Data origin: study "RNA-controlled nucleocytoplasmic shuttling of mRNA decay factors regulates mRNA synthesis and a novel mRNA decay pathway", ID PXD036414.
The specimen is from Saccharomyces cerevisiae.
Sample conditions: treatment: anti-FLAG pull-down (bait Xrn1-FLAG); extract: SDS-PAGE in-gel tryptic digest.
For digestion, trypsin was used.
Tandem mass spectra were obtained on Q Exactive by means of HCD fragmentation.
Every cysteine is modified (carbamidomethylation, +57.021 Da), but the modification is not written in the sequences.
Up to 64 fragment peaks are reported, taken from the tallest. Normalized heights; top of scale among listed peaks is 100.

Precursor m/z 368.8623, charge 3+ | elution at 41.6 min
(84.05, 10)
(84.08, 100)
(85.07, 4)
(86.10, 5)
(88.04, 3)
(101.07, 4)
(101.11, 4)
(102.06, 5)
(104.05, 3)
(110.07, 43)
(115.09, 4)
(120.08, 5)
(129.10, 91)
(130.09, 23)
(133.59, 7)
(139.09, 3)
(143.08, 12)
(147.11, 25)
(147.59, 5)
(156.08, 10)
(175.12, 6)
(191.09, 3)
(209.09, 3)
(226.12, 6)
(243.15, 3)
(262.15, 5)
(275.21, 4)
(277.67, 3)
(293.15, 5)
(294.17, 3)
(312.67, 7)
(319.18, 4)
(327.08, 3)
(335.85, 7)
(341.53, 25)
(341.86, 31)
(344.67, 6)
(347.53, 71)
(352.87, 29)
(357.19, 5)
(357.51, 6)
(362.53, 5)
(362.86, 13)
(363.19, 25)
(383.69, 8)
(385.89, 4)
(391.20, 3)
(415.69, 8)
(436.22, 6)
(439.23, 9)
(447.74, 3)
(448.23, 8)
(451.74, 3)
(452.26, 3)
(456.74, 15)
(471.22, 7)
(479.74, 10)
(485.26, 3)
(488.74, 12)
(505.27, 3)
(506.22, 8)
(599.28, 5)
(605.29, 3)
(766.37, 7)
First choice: HRM[Oxidation]QFNKK, good, 85%
Modified residues: oxidation on M3
Theoretical neutral mass: 1103.5658 Da
Mass error: -0.7 ppm
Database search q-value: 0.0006
Residues the ladder does not order: H1-R2, M3-N6
Peak labels: imm(Q-NH3) = 84.05 | imm(K-NH3) = 84.08 | imm(Q) = 101.07 | imm(K) = 101.11 | imm(M) = 104.05 | imm(H) = 110.07 | imm(F) = 120.08 | y1-H2O = 129.10 | y1-NH3 = 130.09 | y1 = 147.11 | b2²⁺ = 147.59 | y2 = 275.21 | b2 = 294.17 | parent-CH4SO³⁺ = 347.53 | parent-H2O³⁺ = 362.86 | parent-NH3³⁺ = 363.19 | b6²⁺ = 415.69 | b7-NH3²⁺ = 471.22 | b7²⁺ = 479.74